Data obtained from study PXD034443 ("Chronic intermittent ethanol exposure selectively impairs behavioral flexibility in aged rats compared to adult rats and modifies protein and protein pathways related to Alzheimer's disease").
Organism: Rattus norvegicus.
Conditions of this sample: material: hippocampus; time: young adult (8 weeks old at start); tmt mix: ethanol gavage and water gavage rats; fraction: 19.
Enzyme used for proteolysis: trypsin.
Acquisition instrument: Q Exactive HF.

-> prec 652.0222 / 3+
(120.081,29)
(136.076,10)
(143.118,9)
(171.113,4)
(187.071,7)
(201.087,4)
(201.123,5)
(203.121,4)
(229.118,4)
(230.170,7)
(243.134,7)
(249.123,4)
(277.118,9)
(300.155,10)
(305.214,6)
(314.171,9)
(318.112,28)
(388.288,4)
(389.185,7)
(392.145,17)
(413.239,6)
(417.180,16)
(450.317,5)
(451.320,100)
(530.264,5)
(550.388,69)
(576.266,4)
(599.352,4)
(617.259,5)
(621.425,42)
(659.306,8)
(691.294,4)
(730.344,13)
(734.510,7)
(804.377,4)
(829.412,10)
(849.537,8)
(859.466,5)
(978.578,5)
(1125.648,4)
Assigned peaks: 451.320 [y1 +K(+304.21)], 550.388 [y2 +V], 621.425 [y3 +A], 734.510 [y4 +L], 849.537 [y5 +D], 978.578 [y6 +E], 1125.648 [y7 +F], 187.071 [b2 +AD], 318.112 [b3 +M], 417.180 [b4 +V], 530.264 [b5 +I], 659.306 [b6 +E], 730.344 [b7 +A], 829.412 [b8 +V], 389.185 [a4], 143.118 [internal AV-CO], 171.113 [internal AV], 201.087 [internal EA], 201.123 [internal DL-CO], 229.118 [internal DL], 243.134 [internal IE], 249.123 [internal FE-CO], 277.118 [internal FE], 300.155 [internal EAV], 314.171 [internal IEA], 392.145 [internal FED], 413.239 [internal VIEA], 120.081 [Imm-F], 305.214 [intact tag]
Best candidate: ADMVIEAVFEDLAVK(+304.21)
Confidence: 0.99
Calculated mass: 1953.0454 Da
Error: -0.3 ppm
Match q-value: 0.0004
Source protein: Trifunctional enzyme subunit alpha, mitochondrial (Hadha, Q64428)
Position in protein: 441-455
Organism: Rattus norvegicus